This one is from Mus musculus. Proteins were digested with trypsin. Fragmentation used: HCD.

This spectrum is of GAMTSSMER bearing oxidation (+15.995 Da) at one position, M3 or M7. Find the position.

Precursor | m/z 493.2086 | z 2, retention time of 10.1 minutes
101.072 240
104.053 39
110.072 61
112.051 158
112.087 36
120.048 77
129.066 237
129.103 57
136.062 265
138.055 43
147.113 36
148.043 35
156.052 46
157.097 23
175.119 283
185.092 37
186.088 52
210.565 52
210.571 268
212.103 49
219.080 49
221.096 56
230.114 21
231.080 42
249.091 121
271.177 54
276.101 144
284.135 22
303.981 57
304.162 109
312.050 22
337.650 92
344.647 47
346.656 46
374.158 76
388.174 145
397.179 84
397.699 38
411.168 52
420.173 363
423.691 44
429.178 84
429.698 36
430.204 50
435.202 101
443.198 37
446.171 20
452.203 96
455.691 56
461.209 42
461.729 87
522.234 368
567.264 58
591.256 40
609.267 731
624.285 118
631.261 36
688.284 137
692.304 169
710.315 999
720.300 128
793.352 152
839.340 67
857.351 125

Position of the modification: M3. Written out: GAM[+15.9949]TSSMER. The modification must be on M3, not on M7, to fit y4 at 522.234, y5 at 609.267 and y6 at 710.315.

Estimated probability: 99%
Fragment ions:
y1 +R	175.119
y2 +E	304.162
y3 +M	435.202
y4 +S	522.234
y5 +S	609.267
y6 +T	710.315
y7 +M[+15.9949]	857.351
y7++	429.178
b2 +GA	129.066
b3 +M[+15.9949]	276.101
y5-H2O	591.256
y6-H2O	692.304
y6-H2O++	346.656
y7-CH4SO	793.352
y7-H2O	839.340
y7-CH4SO++	397.179
y7-H2O++	420.173
y8-H2O++	455.691
b3-CH4SO	212.103
b5-H2O	446.171
a2	101.072
precursor-CH4SO++	461.209
internal AM[+15.9949]	219.080
internal M[+15.9949]T-CO	221.096
internal M[+15.9949]T-H2O	231.080
internal M[+15.9949]T	249.091
M immonium	104.053
R-NH3 immonium	112.087